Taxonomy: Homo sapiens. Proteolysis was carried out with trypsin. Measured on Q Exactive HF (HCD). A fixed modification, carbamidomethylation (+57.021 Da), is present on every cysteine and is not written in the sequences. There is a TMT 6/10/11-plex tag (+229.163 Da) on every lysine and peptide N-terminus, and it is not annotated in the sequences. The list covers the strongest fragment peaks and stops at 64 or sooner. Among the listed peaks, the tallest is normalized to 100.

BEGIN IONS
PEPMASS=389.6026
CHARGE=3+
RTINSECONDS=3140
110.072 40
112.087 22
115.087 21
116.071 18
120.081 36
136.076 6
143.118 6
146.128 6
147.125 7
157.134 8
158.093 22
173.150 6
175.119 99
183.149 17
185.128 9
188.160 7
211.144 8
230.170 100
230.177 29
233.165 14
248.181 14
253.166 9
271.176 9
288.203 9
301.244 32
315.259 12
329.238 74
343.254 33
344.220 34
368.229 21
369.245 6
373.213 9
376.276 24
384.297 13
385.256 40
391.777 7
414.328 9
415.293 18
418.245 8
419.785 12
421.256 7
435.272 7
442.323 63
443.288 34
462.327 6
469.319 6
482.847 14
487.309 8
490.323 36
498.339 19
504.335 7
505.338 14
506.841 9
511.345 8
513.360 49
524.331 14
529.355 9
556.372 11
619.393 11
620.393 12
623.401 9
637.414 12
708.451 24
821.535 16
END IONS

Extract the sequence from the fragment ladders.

The precursor ion at m/z 389.6026 carries charge 3+, so its neutral mass is 1165.786 Da.

In the y series, reading runs from the C-terminus and begins at water plus a proton (19.018):
y1 175.119: +156.101 = R
y2 288.203: +113.084 = L/I
y3 385.256: +97.053 = P
The whole peptide (MH+) lies 781.54 above the last y ion, matching a gap (residues unknown)

b series from the N-terminal end, starting value H+ (1.007):
b1 329.238: +328.231 = V with the terminal +229.16
b2 442.323: +113.085 = L/I
b3 513.360: +71.037 = A

b 513.360 plus y 385.256 differs from the neutral mass plus two protons by 269.18 = possibly L/I + R

From these steps alone: VLA<269.18>PLR. Leu and Ile weigh the same, so both are written L.

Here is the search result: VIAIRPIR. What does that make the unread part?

269.18 Da is IR, whose residues add up to 269.185.
The whole peptide comes to 1165.786 Da, against 1165.786 measured.

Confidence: 0.99
Matched peaks:
  112.087 Imm-R-17
  158.093 y1-17
  175.119 y1
  230.170 cleaved tag
  271.176 y2-17
  288.203 y2
  301.244 a1
  329.238 b1
  368.229 y3-17
  385.256 y3
  391.777 b5^2+
  414.328 a2
  419.785 y7^2+
  442.323 b2
  513.360 b3
  524.331 y4-17
  637.414 y5-17
  708.451 y6-17
  821.535 y7-17